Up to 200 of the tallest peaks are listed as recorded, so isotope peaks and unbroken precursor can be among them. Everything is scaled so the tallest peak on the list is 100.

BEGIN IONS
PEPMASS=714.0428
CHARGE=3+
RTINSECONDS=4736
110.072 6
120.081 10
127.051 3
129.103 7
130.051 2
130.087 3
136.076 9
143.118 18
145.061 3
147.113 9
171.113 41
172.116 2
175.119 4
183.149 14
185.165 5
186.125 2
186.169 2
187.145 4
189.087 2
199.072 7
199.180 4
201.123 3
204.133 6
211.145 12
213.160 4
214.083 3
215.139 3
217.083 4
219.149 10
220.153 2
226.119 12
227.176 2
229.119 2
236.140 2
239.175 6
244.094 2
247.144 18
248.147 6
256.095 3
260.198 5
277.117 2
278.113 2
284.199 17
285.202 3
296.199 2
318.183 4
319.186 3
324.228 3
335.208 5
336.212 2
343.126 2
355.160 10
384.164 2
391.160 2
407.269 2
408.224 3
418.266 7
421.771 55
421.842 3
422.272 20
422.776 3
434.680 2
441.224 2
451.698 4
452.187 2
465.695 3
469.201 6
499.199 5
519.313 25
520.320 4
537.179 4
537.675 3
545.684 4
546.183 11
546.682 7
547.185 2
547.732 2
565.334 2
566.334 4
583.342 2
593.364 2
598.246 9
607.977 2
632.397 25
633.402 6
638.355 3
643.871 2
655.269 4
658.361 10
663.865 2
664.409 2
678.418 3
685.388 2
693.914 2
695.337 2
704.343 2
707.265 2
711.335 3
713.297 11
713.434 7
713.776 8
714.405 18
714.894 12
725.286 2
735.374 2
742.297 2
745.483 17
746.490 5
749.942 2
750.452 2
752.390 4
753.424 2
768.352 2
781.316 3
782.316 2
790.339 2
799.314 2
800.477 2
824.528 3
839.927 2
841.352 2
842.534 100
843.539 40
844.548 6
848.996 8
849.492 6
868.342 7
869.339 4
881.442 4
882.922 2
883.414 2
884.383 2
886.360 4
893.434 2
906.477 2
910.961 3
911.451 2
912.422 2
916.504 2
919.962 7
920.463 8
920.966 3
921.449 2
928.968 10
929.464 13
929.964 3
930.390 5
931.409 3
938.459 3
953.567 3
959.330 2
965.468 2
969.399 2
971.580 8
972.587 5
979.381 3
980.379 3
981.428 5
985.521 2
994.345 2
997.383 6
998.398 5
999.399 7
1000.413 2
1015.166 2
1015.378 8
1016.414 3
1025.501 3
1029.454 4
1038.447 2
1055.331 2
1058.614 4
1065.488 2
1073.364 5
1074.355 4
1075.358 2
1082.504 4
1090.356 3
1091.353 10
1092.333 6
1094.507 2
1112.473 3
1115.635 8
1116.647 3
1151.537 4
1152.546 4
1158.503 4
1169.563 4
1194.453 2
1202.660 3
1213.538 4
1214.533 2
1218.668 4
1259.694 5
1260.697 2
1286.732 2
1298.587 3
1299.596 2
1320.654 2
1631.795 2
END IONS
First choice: AVLPQENEGSGSEPLITGTLK
ID confidence: 99%
Molecular formula: C92H154N24O34
Theoretical neutral mass: 2139.1059 Da
Bond coverage: 17 of 20
Protein: Protein AMBP (Ambp, Q64240)
Protein's organism: Rattus norvegicus
Measured neutral mass: 2139.107 Da
Peak labels:
  127.05 int(GS-H2O)
  129.10 y1-H2O
  130.09 y1-NH3
  143.12 a2
  145.06 int(GS)
  147.11 y1
  171.11 b2
  172.12 b2 13C
  183.15 int(LP-CO)
  185.17 int(VL-CO)
  186.17 int(VL-CO) 13C
  187.15 int(IT-CO)
  189.09 int(SE-CO)
  199.07 int(SE-H2O)
  199.18 int(LI-CO)
  201.12 y4-NH3²⁺
  211.15 int(LP)
  213.16 int(VL)
  215.14 int(IT)
  217.08 int(SE)
  226.12 int(PQ)
  227.18 int(LI)
  244.09 int(EN)
  260.20 y2
  284.20 b3
  285.20 b3 13C
  324.23 int(PLI)
  355.16 int(PQE)
  418.27 y4
  421.77 y8²⁺
  422.27 y8²⁺ 13C
  422.78 y8²⁺ 13C2
  519.31 y5
  520.32 y5 13C
  598.25 int(PQENE)
  632.40 y6
  633.40 y6 13C
  638.36 b6
  655.27 int(PQENEG)
  735.37 b7-NH3
  745.48 y7
  746.49 y7 13C
  752.39 b7
  824.53 y8-H2O
  842.53 y8
  843.54 y8 13C
  844.55 y8 13C2
  881.44 b8
  919.96 y18-H2O²⁺
  920.46 y18-H2O²⁺ 13C
  920.97 y18-H2O²⁺ 13C2
  928.97 y18²⁺
  929.46 y18²⁺ 13C
  929.96 y18²⁺ 13C2
  938.46 b9
  953.57 y9-H2O
  971.58 y9
  972.59 y9 13C
  985.52 y19²⁺
  1025.50 b10
  1058.61 y10
  1065.49 b11-NH3
  1082.50 b11
  1115.64 y11
  1116.65 y11 13C
  1151.54 b12-H2O
  1152.55 b12-H2O 13C
  1169.56 b12
  1202.66 y12
  1259.69 y13
  1260.70 y13 13C
  1298.59 b13
  1299.60 b13 13C
  1631.80 y16

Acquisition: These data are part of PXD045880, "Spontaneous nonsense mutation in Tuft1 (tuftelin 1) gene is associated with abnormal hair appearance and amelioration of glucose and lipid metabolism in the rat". The sample was taken from Rattus norvegicus. Sample details: strain: BXH6 recombinant inbred; material: liver; genotype: wild type. Proteins were subjected to digestion with trypsin. Measured on Orbitrap Exploris 480 (HCD).